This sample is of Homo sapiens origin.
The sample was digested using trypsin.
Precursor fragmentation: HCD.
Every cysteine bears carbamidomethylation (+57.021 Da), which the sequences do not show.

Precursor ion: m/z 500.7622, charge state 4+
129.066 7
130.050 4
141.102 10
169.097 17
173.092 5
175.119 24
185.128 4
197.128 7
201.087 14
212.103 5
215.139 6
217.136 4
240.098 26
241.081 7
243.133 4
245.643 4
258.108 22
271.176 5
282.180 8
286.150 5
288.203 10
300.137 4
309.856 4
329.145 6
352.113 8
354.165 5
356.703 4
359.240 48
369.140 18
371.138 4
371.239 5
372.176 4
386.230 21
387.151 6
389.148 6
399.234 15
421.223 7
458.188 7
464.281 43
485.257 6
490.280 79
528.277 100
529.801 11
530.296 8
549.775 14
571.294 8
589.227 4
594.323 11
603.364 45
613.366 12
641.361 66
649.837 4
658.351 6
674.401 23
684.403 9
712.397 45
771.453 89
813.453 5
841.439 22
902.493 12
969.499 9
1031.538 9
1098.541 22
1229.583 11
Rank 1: REIEIAEQEMPALMALR - firm, 99%
PTMs: none | Formula: C85H146N24O27S2 | Error: -1.7 ppm | Cleavages seen: 15 of 16 | From protein: Adenosylhomocysteinase 3 (AHCYL2, Q96HN2) | Species: Homo sapiens | Measured neutral mass: 1999.020 Da | Order not shown by the fragments: R1-E2
Ion assignments:
b(4)	528.277
y(7)	771.453
y(4)	490.280
b(5)	641.361
y(3)	359.240
y(5)	603.364
b(6)	712.397
int. EQ-18	240.098
y(1)	175.119
y(6)	674.401
int. EQ	258.108
b(7)	841.439
b(9)	1098.541
y(7)^2	386.230
int. EQE-18	369.140
int. PA	169.097
b(3)	399.234
b(9)^2	549.775
int. AE	201.087
y(8)	902.493
a(5)	613.366
b(10)	1229.583
y(2)	288.203
int. PA-28	141.102
a(6)	684.403
y(9)	1031.538
b(8)	969.499
y(10)-18^2	571.294
int. PAL	282.180
b(7)^2	421.223
int. AEQE	458.188
int. EQE	387.151
int. AEQ	329.145
int. QEM	389.148
b(8)^2	485.257
int. EI-28	215.139
y(2)-17	271.176
a(3)	371.239
b(2)	286.150
int. EIE-18	354.165
int. AE-28	173.092
int. EIE	372.176
b(6)^2	356.703
int. MPA	300.137
int. EI	243.133
y(4)^2	245.643
int. IA	185.128
int. QEM-18	371.138